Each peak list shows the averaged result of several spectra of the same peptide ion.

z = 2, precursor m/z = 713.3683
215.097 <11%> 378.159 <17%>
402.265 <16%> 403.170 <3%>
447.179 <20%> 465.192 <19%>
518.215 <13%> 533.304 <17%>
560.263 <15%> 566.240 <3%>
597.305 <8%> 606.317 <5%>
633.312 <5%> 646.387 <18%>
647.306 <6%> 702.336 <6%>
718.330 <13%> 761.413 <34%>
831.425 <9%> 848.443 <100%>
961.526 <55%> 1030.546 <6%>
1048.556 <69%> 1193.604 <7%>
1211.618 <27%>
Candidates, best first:
* DVYSLSDIMALAK, 99%
Formula: C63H104N14O21S; Monoisotopic mass: 1424.7221 Da; Residues the ladder does not order: D1-V2, A10-K13
Fragment assignments: 215.097 -> b2, 378.159 -> b3, 402.265 -> y4, 403.170 -> internal SLSD, 447.179 -> b4-H2O, 465.192 -> b4, 533.304 -> y5, 560.263 -> b5-H2O, 597.305 -> y11-H2O++, 606.317 -> y11++, 646.387 -> y6, 761.413 -> y7, 831.425 -> y8-NH3, 848.443 -> y8, 961.526 -> y9, 1030.546 -> y10-H2O, 1048.556 -> y10, 1193.604 -> y11-H2O, 1211.618 -> y11

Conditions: Material from Zea mays was analysed. Tandem mass spectra were obtained by CID.